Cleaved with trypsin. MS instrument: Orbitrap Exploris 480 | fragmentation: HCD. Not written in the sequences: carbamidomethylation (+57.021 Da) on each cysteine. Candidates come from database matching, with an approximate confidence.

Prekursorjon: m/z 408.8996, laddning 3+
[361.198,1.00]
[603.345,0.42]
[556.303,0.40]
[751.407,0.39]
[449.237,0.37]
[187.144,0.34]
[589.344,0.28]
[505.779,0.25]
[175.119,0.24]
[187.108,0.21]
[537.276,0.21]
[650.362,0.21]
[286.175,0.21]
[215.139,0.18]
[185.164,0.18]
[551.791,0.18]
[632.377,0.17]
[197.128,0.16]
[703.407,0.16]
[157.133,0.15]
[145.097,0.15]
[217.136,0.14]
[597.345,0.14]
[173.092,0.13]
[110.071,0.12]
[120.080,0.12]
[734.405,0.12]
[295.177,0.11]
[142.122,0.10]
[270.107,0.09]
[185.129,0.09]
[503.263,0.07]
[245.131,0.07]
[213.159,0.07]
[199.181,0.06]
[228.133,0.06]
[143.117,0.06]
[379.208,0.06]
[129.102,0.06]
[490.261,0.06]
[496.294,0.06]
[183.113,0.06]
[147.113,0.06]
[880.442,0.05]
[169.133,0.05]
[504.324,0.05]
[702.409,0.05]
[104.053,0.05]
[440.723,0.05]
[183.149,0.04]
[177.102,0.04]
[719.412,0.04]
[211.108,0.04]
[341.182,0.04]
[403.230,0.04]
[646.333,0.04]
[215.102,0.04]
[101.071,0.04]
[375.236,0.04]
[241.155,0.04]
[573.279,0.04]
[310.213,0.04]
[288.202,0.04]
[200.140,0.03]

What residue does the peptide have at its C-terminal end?
That is arginine (R).

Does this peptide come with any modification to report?
Nope.

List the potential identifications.
1. ITLPARPDWR (0.99)

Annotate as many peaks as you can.
y2 361.198; y9^2 556.303; y7^2 449.237; a2 187.144; y8^2 505.779; y1 175.119; int. PARPD 537.276; b2 215.139; b2-18 197.128; y7-17 880.442; y7-17^2 440.723; b7^2 375.236; y4 573.279; b3-18 310.213